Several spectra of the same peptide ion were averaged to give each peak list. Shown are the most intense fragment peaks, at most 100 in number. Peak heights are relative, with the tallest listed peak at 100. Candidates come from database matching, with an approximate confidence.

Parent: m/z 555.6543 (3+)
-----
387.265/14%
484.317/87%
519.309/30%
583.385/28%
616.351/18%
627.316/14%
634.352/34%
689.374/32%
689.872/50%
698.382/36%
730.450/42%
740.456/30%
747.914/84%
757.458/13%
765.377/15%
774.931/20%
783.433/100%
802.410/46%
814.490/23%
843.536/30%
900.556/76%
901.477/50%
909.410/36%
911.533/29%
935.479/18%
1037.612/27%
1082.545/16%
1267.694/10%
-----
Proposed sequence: VAVQTEHGLFVPVIR - 99%
Elemental formula: C77H125N21O20; Calculated mass: 1663.9410 Da
Marked peaks:
m/z 387.265: y3
m/z 484.317: y4
m/z 583.385: y5
m/z 730.450: y6
m/z 843.536: y7
m/z 900.556: y8
m/z 1037.612: y9
m/z 519.309: y9^2
m/z 1267.694: y11
m/z 634.352: y11^2
m/z 698.382: y12^2
m/z 747.914: y13^2
m/z 783.433: y14^2
m/z 765.377: b7
m/z 935.479: b9
m/z 1082.545: b10
m/z 689.374: b13^2
m/z 689.872: y12-NH3^2

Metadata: Source organism: Zea mays. How were the ions fragmented? By CID.